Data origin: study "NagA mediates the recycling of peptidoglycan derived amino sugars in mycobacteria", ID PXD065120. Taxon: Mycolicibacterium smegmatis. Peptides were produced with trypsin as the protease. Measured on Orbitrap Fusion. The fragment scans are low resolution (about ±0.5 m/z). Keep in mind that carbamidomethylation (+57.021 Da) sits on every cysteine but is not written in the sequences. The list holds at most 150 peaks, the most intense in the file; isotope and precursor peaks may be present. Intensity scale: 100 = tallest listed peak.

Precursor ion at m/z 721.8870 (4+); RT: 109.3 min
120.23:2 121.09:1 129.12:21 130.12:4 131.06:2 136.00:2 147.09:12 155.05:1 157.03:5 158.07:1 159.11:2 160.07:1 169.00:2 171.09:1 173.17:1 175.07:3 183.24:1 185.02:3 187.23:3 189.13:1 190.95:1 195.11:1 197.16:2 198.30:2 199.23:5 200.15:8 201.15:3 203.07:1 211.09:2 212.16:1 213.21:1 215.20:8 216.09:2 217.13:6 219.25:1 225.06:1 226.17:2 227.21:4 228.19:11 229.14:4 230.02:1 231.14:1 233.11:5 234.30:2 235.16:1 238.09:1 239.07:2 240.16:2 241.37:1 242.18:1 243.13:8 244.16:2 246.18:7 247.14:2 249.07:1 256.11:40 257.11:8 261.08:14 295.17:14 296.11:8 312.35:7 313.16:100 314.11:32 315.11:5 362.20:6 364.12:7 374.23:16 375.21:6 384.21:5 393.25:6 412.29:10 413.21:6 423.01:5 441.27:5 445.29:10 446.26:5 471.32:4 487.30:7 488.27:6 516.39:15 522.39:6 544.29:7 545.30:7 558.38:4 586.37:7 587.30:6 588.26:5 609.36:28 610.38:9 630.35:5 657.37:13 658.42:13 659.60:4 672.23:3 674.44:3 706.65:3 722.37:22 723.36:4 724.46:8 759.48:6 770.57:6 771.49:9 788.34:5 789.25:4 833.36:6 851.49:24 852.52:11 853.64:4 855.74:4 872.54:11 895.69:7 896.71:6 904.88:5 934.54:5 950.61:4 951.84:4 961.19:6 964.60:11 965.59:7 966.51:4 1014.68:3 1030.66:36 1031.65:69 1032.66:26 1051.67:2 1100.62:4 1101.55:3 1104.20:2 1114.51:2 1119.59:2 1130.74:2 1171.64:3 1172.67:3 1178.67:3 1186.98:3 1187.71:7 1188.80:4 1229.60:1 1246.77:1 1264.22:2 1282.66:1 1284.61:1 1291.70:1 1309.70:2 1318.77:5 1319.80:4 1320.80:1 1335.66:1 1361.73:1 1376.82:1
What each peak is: [(147.09, "y1 +K"), (246.18, "y2 +V"), (393.25, "y3 +F"), (522.39, "y4 +E"), (609.36, "y5 +S"), (851.49, "y7 +EL"), (964.60, "y8 +L"), (1178.67, "y10 +TL"), (950.61, "y16++"), (200.15, "b2 +AK"), (313.16, "b3 +L"), (630.35, "b6 +STE"), (759.48, "b7 +E"), (872.54, "b8 +L"), (1100.62, "b10 +LD"), (1171.64, "b11 +A"), (586.37, "b11++"), (1318.77, "b12 +F"), (961.19, "b17++"), (129.12, "y1-H2O"), (228.19, "y2-H2O"), (295.17, "b3-H2O"), (610.38, "y5 13C"), (852.52, "y7 13C"), (965.59, "y8 13C"), (1101.55, "b10 13C"), (1319.80, "b12 13C")]
Candidate peptides:
#1 AKLSTEELLDAFKEMTLLELSEFVK	99%
PTMs: none; Share of listed intensity explained: 33%; Order not shown by the fragments: A1-K2, S4-E6, K13-M15, T16-L17, E19-L20